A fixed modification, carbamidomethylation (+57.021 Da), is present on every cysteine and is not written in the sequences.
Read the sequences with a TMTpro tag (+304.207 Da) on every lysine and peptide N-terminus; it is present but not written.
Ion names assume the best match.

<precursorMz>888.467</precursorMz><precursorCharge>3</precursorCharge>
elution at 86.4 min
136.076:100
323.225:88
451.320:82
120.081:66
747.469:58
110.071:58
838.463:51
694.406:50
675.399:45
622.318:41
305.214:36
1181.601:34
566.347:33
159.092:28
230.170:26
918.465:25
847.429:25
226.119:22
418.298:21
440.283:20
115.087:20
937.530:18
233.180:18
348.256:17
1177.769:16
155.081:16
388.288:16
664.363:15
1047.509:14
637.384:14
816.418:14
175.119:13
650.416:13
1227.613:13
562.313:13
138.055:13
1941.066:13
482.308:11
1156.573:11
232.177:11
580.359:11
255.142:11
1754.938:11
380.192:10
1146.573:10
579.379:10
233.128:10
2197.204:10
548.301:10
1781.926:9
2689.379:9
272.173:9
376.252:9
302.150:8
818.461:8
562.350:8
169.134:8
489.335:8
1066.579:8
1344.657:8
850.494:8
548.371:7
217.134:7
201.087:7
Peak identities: 451.320 y1 +K; 579.379 y2 +Q; 650.416 y3 +A; 747.469 y4 +P; 562.313 b2 +QE; 675.399 b3 +L; 838.463 b4 +Y; 937.530 b5 +V; 1066.579 b6 +E; 1181.601 b7 +D; 1344.657 b8 +Y; 562.350 y2-17; 136.076 Imm-Y; 159.092 Imm-W; 305.214 intact tag
Top hit: QELYVEDYASIDWPAQK
Reliability: 0.99
Elemental formula: C110[13C]14H185N23[15N]4O37
Theoretical neutral mass: 2662.3776 Da
Intensity explained: 36%
Backbone bonds with an ion: 11 of 16
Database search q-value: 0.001
Protein match: Lanosterol synthase (Lss, P48450)
Species: Rattus norvegicus
Order not shown by the fragments: Q1-E2, A9-W13

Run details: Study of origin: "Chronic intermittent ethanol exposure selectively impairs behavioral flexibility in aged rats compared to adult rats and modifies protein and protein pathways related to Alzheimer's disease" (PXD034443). The origin of the sample is Rattus norvegicus. The sample: material: hippocampus; time: aged (70 weeks old at start); tmt mix: ethanol gavage and water gavage rats; fraction: 20. Digest: trypsin. Instrument for these spectra: Q Exactive HF.